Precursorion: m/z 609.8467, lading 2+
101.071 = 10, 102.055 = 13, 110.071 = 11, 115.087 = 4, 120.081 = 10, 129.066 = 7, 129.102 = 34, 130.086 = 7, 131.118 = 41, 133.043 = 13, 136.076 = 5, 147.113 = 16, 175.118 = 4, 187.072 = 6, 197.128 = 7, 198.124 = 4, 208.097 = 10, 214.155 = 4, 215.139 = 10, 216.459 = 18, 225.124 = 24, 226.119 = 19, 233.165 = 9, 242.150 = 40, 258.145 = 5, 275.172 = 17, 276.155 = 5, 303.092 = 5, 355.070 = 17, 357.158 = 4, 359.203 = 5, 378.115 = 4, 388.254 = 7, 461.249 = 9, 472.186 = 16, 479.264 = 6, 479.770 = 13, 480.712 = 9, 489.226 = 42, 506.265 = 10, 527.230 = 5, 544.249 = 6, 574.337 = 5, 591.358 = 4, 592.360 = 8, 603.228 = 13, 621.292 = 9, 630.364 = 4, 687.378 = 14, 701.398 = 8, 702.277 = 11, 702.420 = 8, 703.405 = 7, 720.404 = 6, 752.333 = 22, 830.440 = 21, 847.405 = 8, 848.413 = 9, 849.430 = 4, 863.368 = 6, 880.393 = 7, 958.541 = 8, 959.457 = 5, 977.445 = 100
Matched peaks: none made
ID: unidentified

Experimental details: Sample species: Homo sapiens. Sample conditions: material: brain tissue; clinical group: idiopathic Parkinson's disease. Protein digestion was performed with trypsin. These are HCD spectra acquired on Q Exactive HF.